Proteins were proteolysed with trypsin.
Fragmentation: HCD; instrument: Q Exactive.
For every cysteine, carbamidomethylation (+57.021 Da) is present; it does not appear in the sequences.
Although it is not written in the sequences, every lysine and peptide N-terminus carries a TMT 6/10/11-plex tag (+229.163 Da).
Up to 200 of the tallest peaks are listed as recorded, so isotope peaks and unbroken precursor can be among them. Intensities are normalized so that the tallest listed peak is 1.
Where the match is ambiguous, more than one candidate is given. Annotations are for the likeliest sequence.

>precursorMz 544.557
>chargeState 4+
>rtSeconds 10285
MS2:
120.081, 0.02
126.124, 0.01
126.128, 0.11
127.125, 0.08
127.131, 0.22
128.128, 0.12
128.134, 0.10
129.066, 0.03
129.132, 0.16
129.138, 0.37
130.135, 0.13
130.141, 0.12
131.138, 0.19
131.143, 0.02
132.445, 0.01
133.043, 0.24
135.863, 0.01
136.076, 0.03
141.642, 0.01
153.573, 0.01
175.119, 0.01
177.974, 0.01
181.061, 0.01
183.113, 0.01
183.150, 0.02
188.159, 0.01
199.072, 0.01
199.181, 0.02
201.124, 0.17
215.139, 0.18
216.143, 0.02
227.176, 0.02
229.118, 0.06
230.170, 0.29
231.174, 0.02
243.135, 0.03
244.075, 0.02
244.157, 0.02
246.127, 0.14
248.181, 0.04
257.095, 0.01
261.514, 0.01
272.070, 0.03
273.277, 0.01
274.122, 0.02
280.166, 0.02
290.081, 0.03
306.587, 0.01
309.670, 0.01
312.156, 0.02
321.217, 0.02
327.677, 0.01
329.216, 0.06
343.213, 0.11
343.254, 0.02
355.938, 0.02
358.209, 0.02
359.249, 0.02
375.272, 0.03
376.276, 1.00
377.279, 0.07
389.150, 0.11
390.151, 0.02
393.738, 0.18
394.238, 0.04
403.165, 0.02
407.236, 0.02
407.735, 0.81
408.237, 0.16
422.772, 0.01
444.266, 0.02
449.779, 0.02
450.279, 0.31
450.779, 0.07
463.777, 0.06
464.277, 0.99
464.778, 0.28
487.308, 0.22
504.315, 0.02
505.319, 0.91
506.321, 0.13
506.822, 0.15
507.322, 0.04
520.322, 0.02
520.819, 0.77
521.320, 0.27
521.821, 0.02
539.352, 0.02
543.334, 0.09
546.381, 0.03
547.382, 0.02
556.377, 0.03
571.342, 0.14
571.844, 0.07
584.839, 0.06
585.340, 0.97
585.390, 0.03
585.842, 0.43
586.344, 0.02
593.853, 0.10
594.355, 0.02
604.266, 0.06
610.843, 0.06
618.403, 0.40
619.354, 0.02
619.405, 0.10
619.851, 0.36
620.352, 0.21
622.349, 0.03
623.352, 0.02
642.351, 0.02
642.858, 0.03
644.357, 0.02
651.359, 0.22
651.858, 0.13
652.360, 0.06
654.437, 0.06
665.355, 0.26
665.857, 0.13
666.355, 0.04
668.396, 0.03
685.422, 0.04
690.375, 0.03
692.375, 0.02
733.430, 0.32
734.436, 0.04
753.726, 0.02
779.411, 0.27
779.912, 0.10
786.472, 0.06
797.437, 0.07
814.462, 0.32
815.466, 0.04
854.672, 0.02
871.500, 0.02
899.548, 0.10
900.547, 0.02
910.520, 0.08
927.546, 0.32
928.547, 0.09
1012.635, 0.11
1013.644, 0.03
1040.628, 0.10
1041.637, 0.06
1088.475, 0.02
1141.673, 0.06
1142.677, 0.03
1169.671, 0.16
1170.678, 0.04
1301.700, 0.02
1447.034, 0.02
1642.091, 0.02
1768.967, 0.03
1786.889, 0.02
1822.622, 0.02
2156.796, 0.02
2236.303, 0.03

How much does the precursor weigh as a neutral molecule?
2174.199 Da, found by subtracting 1.00728 from the m/z and multiplying the difference by 4.

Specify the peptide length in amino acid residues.
Residue count: 14.

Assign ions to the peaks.
376.276 y1, 505.319 y2, 618.403 y3, 733.430 y4, 556.377 b3, 685.422 b4, 343.213 b4^2, 814.462 b5, 407.735 b5^2, 927.546 b6, 464.277 b6^2, 1040.628 b7, 520.819 b7^2, 1169.671 b8, 585.340 b8^2, 665.355 b9^2, 779.411 b11^2, 359.249 y1-NH3, 487.308 y2-H2O, 244.157 y2-H2O^2, 358.209 y4-H2O^2, 539.352 b3-NH3, 668.396 b4-NH3, 797.437 b5-NH3, 910.520 b6-NH3, 786.472 a5, 899.548 a6, 1012.635 a7, 1141.673 a8, 199.181 internal-LL-CO, 201.124 internal-VE-CO, 215.139 internal-EL-CO, 227.176 internal-LL, 229.118 internal-VE, 243.135 internal-EL, 246.127 internal-CL-CO, 272.070 internal-EC-H2O, 274.122 internal-CL, 290.081 internal-EC, 389.150 internal-CLD, 403.165 internal-LEC, 133.043 immonium C(cam), 230.170 cleaved tag, 126.124 reporter ion, 126.128 reporter ion, 127.125 reporter ion, 127.131 reporter ion, 128.128 reporter ion, 128.134 reporter ion, 129.132 reporter ion, 129.138 reporter ion, 130.135 reporter ion, 130.141 reporter ion, 131.138 reporter ion, 131.143 reporter ion, 216.143 internal-EL-CO iso1, 231.174 cleaved tag iso1, 377.279 y1 iso1, 390.151 internal-CLD iso1, 408.237 b5^2 iso1, 464.778 b6^2 iso1, 506.321 y2 iso1, 507.322 y2 iso2, 521.320 b7^2 iso1, 521.821 b7^2 iso2, 585.842 b8^2 iso1, 586.344 b8^2 iso2, 619.405 y3 iso1, 665.857 b9^2 iso1, 666.355 b9^2 iso2, 734.436 y4 iso1, 779.912 b11^2 iso1, 815.466 b5 iso1, 900.547 a6 iso1, 928.547 b6 iso1, 1013.644 a7 iso1, 1041.637 b7 iso1, 1142.677 a8 iso1, 1170.678 b8 iso1

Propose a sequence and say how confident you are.
  RAVEELLECLDLEK (99%)

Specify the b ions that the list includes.
b3, b4, b5, b6, b7, b8, b9 and b11.

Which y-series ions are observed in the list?
y1, y2, y3 and y4.

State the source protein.
Unconventional myosin-XVIIIa (MYO18A, Q92614), residues 1147 to 1160.

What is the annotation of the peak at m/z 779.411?
It is b11^2 at m/z 779.411: the first 11 residues (RAVEELLECLD), charge 2+.